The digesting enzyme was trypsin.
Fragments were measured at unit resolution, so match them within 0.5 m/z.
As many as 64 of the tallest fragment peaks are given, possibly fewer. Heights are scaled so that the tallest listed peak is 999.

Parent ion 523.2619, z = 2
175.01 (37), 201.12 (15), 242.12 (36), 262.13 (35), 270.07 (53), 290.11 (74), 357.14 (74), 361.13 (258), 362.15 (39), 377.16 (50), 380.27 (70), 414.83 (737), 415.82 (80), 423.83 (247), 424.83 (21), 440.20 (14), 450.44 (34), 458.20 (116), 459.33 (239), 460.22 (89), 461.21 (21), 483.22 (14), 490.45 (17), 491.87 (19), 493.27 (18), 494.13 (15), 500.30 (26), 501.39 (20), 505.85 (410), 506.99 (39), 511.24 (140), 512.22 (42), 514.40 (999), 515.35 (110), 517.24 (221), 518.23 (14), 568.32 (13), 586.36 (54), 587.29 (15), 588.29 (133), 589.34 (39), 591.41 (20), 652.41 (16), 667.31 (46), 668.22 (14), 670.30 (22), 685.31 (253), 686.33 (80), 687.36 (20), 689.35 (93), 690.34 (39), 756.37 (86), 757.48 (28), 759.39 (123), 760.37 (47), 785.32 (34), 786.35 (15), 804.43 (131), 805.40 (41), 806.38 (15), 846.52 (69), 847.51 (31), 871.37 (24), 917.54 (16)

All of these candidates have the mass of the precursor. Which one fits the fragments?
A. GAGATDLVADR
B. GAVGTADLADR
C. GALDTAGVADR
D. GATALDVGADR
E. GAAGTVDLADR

The answer is GALDTAGVADR, option C.

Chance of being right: 90%
Fragment ions: 175.01 y1 +R, 290.11 y2 +D, 361.13 y3 +A, 460.22 y4 +V, 517.24 y5 +G, 588.29 y6 +A, 689.35 y7 +T, 804.43 y8 +D, 459.33 y9(2+) +L, 242.12 b3 +GAL, 357.14 b4 +D, 458.20 b5 +T, 586.36 b7 +AG, 685.31 b8 +V, 756.37 b9 +A, 871.37 b10 +D, 500.30 y5-NH3, 440.20 b5-H2O, 511.24 b6-H2O, 667.31 b8-H2O, 514.40 p-H2O(2+), 362.15 y3 isotope, 461.21 y4 isotope, 512.22 b6-H2O isotope, 518.23 y5 isotope, 587.29 b7 isotope, 589.34 y6 isotope, 668.22 b8-H2O isotope, 686.33 b8 isotope, 690.34 y7 isotope, 757.48 b9 isotope, 805.40 y8 isotope